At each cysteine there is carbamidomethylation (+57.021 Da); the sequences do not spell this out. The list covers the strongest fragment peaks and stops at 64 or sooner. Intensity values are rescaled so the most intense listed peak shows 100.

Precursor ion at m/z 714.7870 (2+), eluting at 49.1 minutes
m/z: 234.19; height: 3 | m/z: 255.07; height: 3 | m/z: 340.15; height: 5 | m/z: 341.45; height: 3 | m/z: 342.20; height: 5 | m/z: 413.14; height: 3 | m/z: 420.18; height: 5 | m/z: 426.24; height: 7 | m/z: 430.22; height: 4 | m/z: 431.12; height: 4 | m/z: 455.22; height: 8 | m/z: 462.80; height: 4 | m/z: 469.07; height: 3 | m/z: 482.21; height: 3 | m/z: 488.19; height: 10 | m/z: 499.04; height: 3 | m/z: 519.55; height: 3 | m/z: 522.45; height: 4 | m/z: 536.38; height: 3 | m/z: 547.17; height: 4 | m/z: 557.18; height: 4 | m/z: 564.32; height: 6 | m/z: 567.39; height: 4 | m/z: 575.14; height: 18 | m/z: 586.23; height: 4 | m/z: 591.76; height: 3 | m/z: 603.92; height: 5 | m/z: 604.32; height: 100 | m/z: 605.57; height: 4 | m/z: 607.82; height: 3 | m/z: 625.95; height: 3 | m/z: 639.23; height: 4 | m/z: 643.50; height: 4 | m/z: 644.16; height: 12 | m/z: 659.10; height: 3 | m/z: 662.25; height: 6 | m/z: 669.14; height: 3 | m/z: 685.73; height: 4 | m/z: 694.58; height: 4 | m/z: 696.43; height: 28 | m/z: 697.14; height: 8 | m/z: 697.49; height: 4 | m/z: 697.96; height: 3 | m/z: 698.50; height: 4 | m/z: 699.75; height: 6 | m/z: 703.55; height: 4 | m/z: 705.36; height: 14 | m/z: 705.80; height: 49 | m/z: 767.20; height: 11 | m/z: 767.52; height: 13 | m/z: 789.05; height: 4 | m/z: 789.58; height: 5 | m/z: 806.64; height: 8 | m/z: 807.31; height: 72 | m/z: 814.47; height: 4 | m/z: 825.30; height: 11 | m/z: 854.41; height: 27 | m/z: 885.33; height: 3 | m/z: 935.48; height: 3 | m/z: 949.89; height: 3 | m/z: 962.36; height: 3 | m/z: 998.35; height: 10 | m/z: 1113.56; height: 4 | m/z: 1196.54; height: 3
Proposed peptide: (+27.99)-GETDGSSYPSGGMR
Probability correct: 90%
Elemental formula: C56H85N17O25S
Theoretical neutral mass: 1427.5623 Da
Mass error: -2.0 ppm
Bond coverage: 8 of 13
Precursor neutral mass: 1427.559 Da
Stretches of unproven order: G1-E2, P9-S10, G11-R14
Peak identities:
413.14 b4-H2O
420.18 y4
431.12 b4
488.19 b5
547.17 a6
557.18 b6-H2O
575.14 b6
586.23 y6-H2O
604.32 y6
607.82 y12++
644.16 b7-H2O
662.25 b7
705.80 parent-H2O++
767.52 y7
807.31 b8-H2O
825.30 b8
854.41 y8
998.35 y10
1113.56 y11
1196.54 y12-H2O

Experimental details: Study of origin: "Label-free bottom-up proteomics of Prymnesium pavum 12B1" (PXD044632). Sample organism: Prymnesium parvum. Digested with trypsin. Instrument used: Orbitrap Fusion. Fragmentation used: CID. Fragment tolerance: 0.5 m/z.